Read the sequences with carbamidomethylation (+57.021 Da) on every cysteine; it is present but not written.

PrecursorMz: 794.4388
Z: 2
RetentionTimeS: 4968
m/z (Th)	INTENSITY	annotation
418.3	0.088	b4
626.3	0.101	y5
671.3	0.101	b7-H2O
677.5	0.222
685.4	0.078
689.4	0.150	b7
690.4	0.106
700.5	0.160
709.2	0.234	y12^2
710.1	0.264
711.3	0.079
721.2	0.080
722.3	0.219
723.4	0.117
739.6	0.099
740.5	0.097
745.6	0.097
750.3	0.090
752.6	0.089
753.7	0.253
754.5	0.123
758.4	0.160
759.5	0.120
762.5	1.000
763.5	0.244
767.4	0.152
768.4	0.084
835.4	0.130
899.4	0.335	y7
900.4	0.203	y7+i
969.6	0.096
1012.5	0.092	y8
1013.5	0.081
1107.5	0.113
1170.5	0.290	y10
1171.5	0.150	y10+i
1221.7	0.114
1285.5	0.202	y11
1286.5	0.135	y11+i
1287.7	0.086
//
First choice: GLK[Label:2H(4)]DGTILCTLM[Oxidation]NK[Label:2H(4)], 90%
Share of listed intensity explained: 31%; Backbone bonds with an ion: 6 of 13; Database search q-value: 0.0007; Protein match: Calponin-2 (CNN2, Q99439); Residues: 53-66; Protein's organism: Homo sapiens; Order not shown by the fragments: G1-L2, G5-T6, L8-C9, T10-K14

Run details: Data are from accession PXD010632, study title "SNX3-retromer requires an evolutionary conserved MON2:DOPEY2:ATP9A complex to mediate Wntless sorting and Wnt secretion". Biological source: Homo sapiens. Experimental condition: strain: RPE-1; material: cell lysate; extract: GFP nanotrap immunoprecipitation; silac channels: GFP (light), GFP-SNX3 (medium), GFP-SNX12 (heavy). The protein sample was treated with trypsin for digestion. Instrument: LTQ Orbitrap Velos, CID. Low-resolution MS/MS; allow 0.5 m/z on fragment masses.